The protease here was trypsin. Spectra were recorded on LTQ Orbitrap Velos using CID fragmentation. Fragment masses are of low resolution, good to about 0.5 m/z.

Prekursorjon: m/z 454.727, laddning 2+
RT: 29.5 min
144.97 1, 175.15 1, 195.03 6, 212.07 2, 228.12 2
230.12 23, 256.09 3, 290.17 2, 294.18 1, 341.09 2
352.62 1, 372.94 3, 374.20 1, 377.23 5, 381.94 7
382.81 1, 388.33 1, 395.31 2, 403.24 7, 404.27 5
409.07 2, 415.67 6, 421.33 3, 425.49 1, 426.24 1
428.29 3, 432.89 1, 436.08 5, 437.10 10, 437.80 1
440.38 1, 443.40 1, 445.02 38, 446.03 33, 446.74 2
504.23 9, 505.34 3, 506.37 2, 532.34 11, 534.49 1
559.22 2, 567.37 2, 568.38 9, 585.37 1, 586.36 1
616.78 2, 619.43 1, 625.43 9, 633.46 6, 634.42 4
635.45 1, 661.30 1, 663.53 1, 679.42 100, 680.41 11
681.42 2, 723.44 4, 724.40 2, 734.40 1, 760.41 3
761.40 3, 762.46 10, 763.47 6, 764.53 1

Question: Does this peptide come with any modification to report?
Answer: No reportable modification.

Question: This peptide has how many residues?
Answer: Residue count: 7.

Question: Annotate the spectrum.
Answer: y2 +DR 290.17 | y3 +L 403.24 | y4 +E 532.34 | y5 +F 679.42 | b2 +TQ 230.12 | b3 +F 377.23 | b2-H2O 212.07 | y5 isotope 680.41

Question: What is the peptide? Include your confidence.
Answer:
1. TQFELDR, 99%

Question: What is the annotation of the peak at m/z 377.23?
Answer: The peak at m/z 377.23 is b3: the first 3 residues (TQF), charge 1+.